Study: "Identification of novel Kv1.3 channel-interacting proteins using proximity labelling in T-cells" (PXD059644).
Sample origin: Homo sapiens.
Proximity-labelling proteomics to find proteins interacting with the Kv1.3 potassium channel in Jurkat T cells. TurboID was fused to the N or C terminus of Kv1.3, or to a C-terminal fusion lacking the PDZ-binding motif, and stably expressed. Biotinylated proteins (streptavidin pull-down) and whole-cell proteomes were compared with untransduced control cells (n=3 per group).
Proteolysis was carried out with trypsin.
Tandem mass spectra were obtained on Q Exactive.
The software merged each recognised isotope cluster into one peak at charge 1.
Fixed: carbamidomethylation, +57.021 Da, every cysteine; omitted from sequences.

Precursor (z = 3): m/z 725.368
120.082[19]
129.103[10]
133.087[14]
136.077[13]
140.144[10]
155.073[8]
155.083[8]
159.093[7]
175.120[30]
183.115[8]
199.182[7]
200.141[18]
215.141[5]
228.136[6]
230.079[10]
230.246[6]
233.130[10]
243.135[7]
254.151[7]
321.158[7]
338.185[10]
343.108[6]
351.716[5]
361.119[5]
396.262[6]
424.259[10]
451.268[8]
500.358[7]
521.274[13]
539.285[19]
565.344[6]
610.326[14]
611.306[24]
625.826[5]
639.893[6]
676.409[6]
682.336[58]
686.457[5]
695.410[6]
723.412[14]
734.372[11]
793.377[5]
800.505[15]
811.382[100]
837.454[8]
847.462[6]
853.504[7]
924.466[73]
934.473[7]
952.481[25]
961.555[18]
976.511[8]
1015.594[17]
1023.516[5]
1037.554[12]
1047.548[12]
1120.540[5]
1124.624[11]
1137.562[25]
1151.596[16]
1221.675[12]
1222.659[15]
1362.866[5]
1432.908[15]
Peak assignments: y1 = 175.120, y2 = 338.185, y3 = 451.268, y4 = 611.306, y5 = 682.336, y6 = 811.382, y7 = 924.466, y8 = 1037.554, y9 = 1151.596, b2 = 155.083, b3 = 254.151, b5 = 424.259, b6 = 539.285, b7 = 610.326, b8 = 723.412, b9 = 837.454, b10 = 952.481, b11 = 1023.516, b12 = 1137.562, y2-NH3 = 321.158, y6-H2O = 793.377, b6-H2O = 521.274, b10-H2O = 934.473, b12-NH3 = 1120.540, a5 = 396.262, a8 = 695.410, internal IN-CO = 200.141, internal LE-CO = 215.141, internal IN = 228.136, internal ND = 230.079, internal LE = 243.135, internal EAC-H2O = 343.108, internal EAC = 361.119, Imm-Y = 136.077
Match: PGVGLDAINDANLLEACIYR
Certainty: 99%
Modifications: only the fixed ones; Intensity explained: 67%; Bond coverage: 17 of 19; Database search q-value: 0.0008; Species: Homo sapiens; Order taken from the database: P1-G2, G4-L5